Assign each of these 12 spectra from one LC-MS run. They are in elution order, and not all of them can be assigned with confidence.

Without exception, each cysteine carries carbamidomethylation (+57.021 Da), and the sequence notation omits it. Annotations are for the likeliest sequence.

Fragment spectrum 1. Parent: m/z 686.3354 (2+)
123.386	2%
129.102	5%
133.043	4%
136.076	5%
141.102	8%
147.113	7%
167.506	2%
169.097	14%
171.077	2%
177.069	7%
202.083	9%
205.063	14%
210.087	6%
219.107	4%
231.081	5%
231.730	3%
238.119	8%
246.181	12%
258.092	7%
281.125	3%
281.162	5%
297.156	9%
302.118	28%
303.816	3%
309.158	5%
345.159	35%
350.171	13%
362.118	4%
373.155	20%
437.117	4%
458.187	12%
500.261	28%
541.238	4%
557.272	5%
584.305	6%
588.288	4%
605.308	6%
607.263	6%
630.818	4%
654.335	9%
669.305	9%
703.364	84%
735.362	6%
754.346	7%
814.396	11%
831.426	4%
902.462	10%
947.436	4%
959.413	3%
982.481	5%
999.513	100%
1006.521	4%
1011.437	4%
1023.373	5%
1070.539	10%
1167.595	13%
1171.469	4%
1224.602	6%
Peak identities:
147.11  y1 +K
246.18  y2 +V
703.36  y7
831.43  y8 +Q
902.46  y9 +A
999.51  y10 +P
500.26  y10²⁺
1070.54  y11 +A
1167.60  y12 +P
584.31  y12²⁺
205.06  b2 +M(ox)G
302.12  b3 +P
373.16  b4 +A
541.24  b6 +PA
669.31  b7 +Q
129.10  y1-H2O
814.40  y8-NH3
982.48  y10-NH3
238.12  b3-CH4SO
309.16  b4-CH4SO
605.31  b7-CH4SO
177.07  a2
345.16  a4
654.34  parent-CH4SO²⁺
141.10  internal-PA-CO
169.10  internal-PA
297.16  internal-PAQ
458.19  internal-PGTSN(deam)
Candidate: M(ox)GPAPAQPGTSN(deam)VK (prob. 0.95)
Molecular formula: C57H94N16O21S
Explained intensity: 77%
Neutral mass: 1370.656 Da

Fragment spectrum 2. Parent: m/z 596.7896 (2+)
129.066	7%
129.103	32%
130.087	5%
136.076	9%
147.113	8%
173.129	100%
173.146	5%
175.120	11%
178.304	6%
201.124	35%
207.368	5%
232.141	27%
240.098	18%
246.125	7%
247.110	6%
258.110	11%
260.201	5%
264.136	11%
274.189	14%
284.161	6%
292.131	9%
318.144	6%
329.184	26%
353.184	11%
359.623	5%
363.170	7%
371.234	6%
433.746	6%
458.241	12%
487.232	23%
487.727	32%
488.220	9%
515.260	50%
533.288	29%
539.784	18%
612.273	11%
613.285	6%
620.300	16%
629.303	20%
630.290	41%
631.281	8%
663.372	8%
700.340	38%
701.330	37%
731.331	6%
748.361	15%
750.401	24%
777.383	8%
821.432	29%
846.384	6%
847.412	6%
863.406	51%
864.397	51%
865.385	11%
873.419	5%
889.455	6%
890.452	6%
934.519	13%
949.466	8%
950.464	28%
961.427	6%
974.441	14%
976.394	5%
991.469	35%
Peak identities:
175.12  y1 +R
232.14  y2 +G
458.24  y4 +PE
515.26  y5 +G
629.30  y6 +N
700.34  y7 +A
863.41  y8 +Y
991.47  y9 +Q
201.12  b2 +SI
329.18  b3 +Q
612.27  y6-NH3
846.38  y8-NH3
974.44  y9-NH3
487.23  y9-H2O²⁺
487.73  y9-NH3²⁺
173.13  a2
264.14  internal-QY-CO
292.13  internal-QY
363.17  internal-QYA
136.08  imm(Y)
Candidate: SIQYANGPEGR selected as M+1 (prob. 0.85)
Molecular formula: C50H78N16O18
Explained intensity: 48%
Neutral mass: 1191.565 Da (M+1 peak)

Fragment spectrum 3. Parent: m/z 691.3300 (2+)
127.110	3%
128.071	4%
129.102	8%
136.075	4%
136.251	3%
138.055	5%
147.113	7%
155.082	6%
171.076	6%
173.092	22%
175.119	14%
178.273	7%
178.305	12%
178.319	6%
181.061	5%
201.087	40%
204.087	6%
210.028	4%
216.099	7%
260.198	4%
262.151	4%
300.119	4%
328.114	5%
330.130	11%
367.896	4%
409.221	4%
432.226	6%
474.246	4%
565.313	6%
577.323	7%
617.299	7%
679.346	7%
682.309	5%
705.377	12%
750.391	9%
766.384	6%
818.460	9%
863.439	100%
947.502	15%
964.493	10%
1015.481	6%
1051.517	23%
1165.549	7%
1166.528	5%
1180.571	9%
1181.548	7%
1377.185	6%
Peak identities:
175.12  y1 +R
565.31  y4 +YNL
679.35  y5 +N
766.38  y6 +S
863.44  y7 +P
432.23  y7²⁺
964.49  y8 +T
1051.52  y9 +S
1180.57  y10 +E
201.09  b2 +AE
330.13  b3 +E
173.09  a2
682.31  parent-NH3²⁺
136.08  imm(Y)
Candidate: AEESTPSNYNLR selected as M+1 (prob. 0.99)
Molecular formula: C57H89N17O23
Explained intensity: 56%
Neutral mass: 1380.645 Da (M+1 peak)

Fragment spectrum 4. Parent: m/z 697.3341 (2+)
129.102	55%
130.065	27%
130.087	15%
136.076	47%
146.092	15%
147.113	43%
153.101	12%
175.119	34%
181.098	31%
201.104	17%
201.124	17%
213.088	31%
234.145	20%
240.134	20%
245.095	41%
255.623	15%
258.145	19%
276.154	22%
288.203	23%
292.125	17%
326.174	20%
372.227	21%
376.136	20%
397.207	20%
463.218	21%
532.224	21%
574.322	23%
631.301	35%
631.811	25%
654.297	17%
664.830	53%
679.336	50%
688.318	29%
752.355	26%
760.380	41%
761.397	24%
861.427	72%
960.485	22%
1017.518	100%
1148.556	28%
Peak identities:
147.11  y1 +K
276.15  y2 +E
574.32  y5 +NLA
760.38  y7 +GE
861.43  y8 +T
1017.52  y10 +GV
1148.56  y11 +M
245.10  b2 +M(ox)P
376.14  b3 +M
532.22  b5 +GV
129.10  y1-H2O
130.09  y1-NH3
258.15  y2-H2O
181.10  b2-CH4SO
664.83  parent-CH4SO²⁺
688.32  parent-NH3²⁺
201.12  internal-VT
Candidate: M(ox)PMGVTGENLAEK selected as M+1 (prob. 0.95)
Molecular formula: C57H97N15O21S2
Explained intensity: 53%
Neutral mass: 1392.654 Da (M+1 peak)

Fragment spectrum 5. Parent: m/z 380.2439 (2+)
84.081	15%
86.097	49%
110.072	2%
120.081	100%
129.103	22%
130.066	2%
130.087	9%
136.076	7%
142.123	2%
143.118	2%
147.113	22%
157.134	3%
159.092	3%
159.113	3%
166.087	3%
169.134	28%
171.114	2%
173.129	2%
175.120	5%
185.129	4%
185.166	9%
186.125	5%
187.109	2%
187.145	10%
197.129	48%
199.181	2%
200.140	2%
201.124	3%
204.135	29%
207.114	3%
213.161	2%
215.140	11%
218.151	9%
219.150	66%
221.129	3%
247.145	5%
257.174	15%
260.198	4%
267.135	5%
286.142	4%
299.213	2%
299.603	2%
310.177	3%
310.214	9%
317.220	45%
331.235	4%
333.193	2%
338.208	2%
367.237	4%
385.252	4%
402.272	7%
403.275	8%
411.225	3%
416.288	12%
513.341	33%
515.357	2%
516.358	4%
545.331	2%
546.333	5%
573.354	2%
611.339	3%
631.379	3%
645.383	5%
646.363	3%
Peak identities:
147.11  y1 +K
218.15  y2 +A
331.24  y3 +I
186.13  b2 +KG
299.21  b3 +L
129.10  y1-H2O
130.09  y1-NH3
200.14  y2-H2O
201.12  y2-NH3
411.23  b4-NH3
84.08  imm(K-NH3)
86.10  imm(L/I)
Candidate: KGLEIAK selected as M+1 (prob. 0.60)
Neutral mass: 758.473 Da (M+1 peak)

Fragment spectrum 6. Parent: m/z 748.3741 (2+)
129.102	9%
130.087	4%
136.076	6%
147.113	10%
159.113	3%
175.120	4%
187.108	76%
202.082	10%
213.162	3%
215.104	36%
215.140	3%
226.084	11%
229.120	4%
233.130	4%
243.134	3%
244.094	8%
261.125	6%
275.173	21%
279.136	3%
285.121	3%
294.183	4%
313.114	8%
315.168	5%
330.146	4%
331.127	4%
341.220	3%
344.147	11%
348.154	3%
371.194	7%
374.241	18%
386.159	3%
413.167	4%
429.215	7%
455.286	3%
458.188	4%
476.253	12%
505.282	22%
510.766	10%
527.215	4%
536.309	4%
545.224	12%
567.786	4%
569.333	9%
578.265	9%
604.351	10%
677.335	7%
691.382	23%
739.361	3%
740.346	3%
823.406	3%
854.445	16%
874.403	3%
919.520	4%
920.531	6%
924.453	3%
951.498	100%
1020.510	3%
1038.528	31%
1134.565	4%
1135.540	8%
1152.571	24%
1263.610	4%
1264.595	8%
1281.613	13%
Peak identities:
147.11  y1 +K
275.17  y3 +GA
374.24  y4 +V
505.28  y5 +M
604.35  y6 +V
691.38  y7 +S
854.45  y8 +Y
951.50  y9 +P
476.25  y9²⁺
1038.53  y10 +S
1152.57  y11 +N
1281.61  y12 +Q(deam)
215.10  b2 +DV
344.15  b3 +Q(deam)
458.19  b4 +N
545.22  b5 +S
129.10  y1-H2O
130.09  y1-NH3
1020.51  y10-H2O
510.77  y10-H2O²⁺
1134.57  y11-H2O
1135.54  y11-NH3
567.79  y11-H2O²⁺
1263.61  y12-H2O
1264.60  y12-NH3
527.22  b5-H2O
187.11  a2
739.36  parent-H2O²⁺
202.08  internal-NS
229.12  internal-VQ(deam)
233.13  internal-PY-CO
244.09  internal-Q(deam)N
261.13  internal-PY
313.11  internal-Q(deam)NS-H2O
330.15  internal-SPY-H2O
331.13  internal-Q(deam)NS
348.15  internal-SPY
578.27  internal-PYSVM
677.34  internal-PYSVMV
136.08  imm(Y)
Candidate: DVQ(deam)NSPYSVMVGAK (prob. 0.90)
Molecular formula: C64H102N16O23S
Explained intensity: 84%
Neutral mass: 1494.734 Da

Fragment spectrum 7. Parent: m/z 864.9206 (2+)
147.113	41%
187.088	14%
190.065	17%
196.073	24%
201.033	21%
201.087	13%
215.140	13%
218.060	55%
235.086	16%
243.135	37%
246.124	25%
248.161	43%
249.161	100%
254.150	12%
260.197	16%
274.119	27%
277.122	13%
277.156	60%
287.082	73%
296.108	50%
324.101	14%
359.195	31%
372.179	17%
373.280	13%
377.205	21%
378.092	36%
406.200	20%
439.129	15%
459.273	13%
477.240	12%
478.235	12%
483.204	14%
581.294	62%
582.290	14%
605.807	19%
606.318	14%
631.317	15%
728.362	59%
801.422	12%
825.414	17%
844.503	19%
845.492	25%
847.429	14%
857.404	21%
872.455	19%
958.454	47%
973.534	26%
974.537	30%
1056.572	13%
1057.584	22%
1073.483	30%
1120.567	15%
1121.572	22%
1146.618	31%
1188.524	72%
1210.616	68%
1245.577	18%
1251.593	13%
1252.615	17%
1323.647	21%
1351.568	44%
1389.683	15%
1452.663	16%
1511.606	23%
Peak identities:
147.11  y1 +K
260.20  y2 +I
373.28  y3 +L
844.50  y7
973.53  y8 +E
1120.57  y9 +M(ox)
1251.59  y10 +M
277.16  b2 +YL
406.20  b3 +E
477.24  b4 +A
1056.57  y9-CH4SO
249.16  a2
974.54  y8 M+1
1057.58  y9-CH4SO M+1
1121.57  y9 M+1
Candidate: YLEAMM(ox)ESQQQLIK selected as M+1 (prob. 0.50); YLEAMM(ox)ESQQQ(deam)LIK (prob. 0.10); YLEAMM(ox)ESQQ(deam)QLIK (prob. 0.10); YLEAMM(ox)ESQ(deam)QQLIK (prob. 0.05)
Neutral mass: 1727.827 Da (M+1 peak)

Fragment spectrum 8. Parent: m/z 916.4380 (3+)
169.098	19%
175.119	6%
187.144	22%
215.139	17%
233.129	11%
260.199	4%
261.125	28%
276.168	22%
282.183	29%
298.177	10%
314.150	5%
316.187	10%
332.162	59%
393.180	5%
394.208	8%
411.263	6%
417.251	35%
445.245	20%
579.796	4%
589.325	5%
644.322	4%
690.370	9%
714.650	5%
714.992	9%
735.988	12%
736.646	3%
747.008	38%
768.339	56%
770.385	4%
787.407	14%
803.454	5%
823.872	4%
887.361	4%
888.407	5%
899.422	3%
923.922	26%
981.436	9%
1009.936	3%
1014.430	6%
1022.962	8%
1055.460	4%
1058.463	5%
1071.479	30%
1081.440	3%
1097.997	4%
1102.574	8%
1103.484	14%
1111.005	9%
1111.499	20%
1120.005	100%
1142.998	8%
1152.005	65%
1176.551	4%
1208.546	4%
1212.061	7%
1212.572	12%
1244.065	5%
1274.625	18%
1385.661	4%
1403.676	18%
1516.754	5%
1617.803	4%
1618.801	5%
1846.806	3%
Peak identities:
175.12  y1 +R
276.17  y2 +T
1103.48  y18²⁺
1152.01  y19²⁺ +P
1208.55  y20²⁺ +L
1244.07  y21²⁺ +A
261.13  b2 +YP
332.16  b3 +A
445.25  b4 +L
770.39  b7 +PPM
1143.00  y19-H2O²⁺
314.15  b3-H2O
233.13  a2
417.25  a4
282.18  internal-PAL
Candidate: YPALPPMDAEETEELEELREETR (prob. 0.90)
Molecular formula: C117H183N29O45S
Explained intensity: 35%
Neutral mass: 2746.292 Da

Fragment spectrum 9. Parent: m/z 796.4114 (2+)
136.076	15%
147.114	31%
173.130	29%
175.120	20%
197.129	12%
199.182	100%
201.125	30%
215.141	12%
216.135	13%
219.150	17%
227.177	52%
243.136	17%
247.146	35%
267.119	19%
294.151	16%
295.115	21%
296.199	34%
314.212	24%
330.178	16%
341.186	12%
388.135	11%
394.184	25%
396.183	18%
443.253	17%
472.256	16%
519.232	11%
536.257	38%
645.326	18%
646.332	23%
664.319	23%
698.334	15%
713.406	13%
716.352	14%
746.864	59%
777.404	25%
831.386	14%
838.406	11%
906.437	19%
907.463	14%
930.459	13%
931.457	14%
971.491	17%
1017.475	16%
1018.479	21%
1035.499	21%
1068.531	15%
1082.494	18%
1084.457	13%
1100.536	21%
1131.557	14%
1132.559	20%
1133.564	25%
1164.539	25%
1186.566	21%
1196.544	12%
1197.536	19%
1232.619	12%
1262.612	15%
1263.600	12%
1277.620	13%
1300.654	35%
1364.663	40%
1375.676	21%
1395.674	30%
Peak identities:
147.11  y1 +K
294.15  y2 +M(ox)
536.26  y4 +NQ
664.32  y5 +Q
777.40  y6 +L
906.44  y7 +E
1035.50  y8 +E
1164.54  y9 +E
1277.62  y10 +L
1364.66  y11 +S
227.18  b2 +II
314.21  b3 +S
472.26  y4-CH4SO
519.23  y4-NH3
713.41  y6-CH4SO
971.49  y8-CH4SO
1017.48  y8-H2O
1018.48  y8-NH3
1100.54  y9-CH4SO
1300.65  y11-CH4SO
296.20  b3-H2O
199.18  a2
443.25  internal-ISLE
Candidate: IISLEEELQNQM(ox)K selected as M+1 (prob. 0.99)
Molecular formula: C67H115N17O25S
Explained intensity: 45%
Neutral mass: 1590.808 Da (M+1 peak)

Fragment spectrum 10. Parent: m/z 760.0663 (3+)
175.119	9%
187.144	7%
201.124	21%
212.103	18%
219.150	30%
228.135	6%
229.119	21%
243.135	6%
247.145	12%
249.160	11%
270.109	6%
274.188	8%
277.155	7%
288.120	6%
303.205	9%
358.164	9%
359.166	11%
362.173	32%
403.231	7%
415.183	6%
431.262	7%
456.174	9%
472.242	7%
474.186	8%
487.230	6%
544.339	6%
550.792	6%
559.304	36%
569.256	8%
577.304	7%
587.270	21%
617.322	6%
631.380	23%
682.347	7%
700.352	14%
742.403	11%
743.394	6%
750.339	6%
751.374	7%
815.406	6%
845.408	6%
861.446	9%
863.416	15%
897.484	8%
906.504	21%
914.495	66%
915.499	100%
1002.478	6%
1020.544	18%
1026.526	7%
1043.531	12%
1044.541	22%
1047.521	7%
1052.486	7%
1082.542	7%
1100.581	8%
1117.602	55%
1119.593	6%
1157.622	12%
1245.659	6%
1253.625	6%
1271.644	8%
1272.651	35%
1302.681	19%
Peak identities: -
Candidate: none found
Neutral mass: 2277.177 Da

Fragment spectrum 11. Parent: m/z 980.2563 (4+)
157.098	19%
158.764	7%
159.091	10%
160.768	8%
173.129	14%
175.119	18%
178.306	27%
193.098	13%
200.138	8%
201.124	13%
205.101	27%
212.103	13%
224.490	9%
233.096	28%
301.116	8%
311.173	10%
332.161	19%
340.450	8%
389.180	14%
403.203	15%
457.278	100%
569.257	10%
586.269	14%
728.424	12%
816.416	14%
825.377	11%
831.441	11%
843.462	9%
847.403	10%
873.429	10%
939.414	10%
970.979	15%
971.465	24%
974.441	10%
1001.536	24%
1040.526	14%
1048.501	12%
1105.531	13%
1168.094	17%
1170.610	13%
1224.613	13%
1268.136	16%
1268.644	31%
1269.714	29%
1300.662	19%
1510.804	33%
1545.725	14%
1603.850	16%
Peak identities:
457.28  y4
728.42  y7 +ASI
843.46  y8 +D
1001.54  y10 +GT
1300.66  y13 +AID
1510.80  y15 +PL
1168.09  y23²⁺
1224.61  y24²⁺ +L
1268.14  y25²⁺ +S
233.10  b2 +TM
332.16  b3 +V
403.20  b4 +A
1048.50  b10
1105.53  b11 +G
586.27  b6-H2O
205.10  a2
173.13  internal-IS-CO
201.12  internal-IS
212.10  internal-NP
311.17  internal-PNV
1268.64  y25²⁺ M+1
Candidate: TMVASNPYAIGYISLGTVDESVHPLAIDGTDASIPNVK selected as M+2 (prob. 0.90)
Molecular formula: C173H275N43O58S
Explained intensity: 56%
Neutral mass: 3916.996 Da (M+2 peak)

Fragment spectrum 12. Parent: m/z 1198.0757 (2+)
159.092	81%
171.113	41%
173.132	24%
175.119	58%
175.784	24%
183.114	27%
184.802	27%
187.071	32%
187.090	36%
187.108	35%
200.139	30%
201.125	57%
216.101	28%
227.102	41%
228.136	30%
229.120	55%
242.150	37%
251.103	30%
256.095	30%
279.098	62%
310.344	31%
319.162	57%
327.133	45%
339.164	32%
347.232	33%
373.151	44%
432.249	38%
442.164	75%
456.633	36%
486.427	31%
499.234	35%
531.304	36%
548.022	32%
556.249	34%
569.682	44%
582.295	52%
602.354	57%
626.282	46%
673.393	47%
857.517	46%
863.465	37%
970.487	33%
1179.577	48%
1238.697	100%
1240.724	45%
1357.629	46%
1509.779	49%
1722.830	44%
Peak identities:
319.16  y3 +GDK
432.25  y4 +L
531.30  y5 +V
602.35  y6 +A
673.39  y7 +A
857.52  y9 +IA
1722.83  y16
187.07  b2 +GE
373.15  b3 +W
242.15  internal-AAV
159.09  imm(W)
Candidate: GEWEGIDVEYCQAIAAAVLGDK selected as M+1 (prob. 0.90)
Molecular formula: C105H160N26O36S
Explained intensity: 25%
Neutral mass: 2394.137 Da (M+1 peak)

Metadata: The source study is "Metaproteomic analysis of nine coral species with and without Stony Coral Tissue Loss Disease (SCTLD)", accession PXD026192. Recorded for this sample: organism: Diploria labyrinthiformis; material: coral nubbin (tissue with skeleton). The enzyme used for digestion was trypsin. The experiment used Orbitrap Fusion Lumos as its mass spectrometer.